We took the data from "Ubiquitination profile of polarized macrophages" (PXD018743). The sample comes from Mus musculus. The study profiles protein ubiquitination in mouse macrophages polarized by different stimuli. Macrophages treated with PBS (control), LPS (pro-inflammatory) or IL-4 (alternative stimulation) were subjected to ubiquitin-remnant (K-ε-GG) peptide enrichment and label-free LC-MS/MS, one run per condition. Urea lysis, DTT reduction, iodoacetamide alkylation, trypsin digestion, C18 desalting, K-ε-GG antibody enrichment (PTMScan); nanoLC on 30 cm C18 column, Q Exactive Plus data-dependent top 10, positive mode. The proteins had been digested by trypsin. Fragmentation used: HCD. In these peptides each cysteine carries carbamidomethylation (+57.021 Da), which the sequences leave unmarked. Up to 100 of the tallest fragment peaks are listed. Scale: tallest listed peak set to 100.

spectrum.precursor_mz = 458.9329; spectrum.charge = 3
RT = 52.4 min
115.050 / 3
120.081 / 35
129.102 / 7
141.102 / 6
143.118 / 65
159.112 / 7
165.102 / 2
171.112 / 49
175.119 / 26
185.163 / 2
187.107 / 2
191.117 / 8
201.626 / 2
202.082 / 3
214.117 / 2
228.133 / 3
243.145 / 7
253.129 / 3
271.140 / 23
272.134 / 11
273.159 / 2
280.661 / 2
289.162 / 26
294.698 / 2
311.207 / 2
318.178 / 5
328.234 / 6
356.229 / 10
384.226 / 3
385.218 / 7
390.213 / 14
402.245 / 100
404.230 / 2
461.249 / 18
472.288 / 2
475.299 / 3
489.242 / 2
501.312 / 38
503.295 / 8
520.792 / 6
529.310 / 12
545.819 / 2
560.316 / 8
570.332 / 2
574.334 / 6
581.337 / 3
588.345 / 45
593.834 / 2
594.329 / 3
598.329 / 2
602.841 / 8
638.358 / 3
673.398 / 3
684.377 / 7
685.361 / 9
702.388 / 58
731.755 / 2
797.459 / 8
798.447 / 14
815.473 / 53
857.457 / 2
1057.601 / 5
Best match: VAFK[GG]INSVINR
Reliability: 99%
Formula: C61H103N19O17
Mass error: -0.8 ppm
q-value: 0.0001
Protein match: S-adenosylmethionine-dependent nucleotide dehydratase RSAD2 (Rsad2, Q8CBB9)
Stretches of unproven order: none
Annotated peaks: 175.119 y1, 289.162 y2, 402.245 y3, 201.626 y3++, 501.312 y4, 588.345 y5, 702.388 y6, 815.473 y7, 1057.601 y8, 529.310 y8++, 602.841 y9++, 638.358 y10++, 171.112 b2, 318.178 b3, 560.316 b4, 280.661 b4++, 673.398 b5, 272.134 y2-NH3, 385.218 y3-NH3, 570.332 y5-H2O, 684.377 y6-H2O, 685.361 y6-NH3, 797.459 y7-H2O, 798.447 y7-NH3, 520.792 y8-NH3++, 593.834 y9-H2O++, 594.329 y9-NH3++, 857.457 b7-NH3, 143.118 a2, 159.112 int. SV-CO, 187.107 int. SV, 202.082 int. NS, 228.133 int. IN, 328.234 int. K[GG]I-CO, 356.229 int. K[GG]I, 390.213 int. FK[GG], 461.249 int. AFK[GG], 503.295 int. FK[GG]I, 574.334 int. AFK[GG]I, 120.081 imm F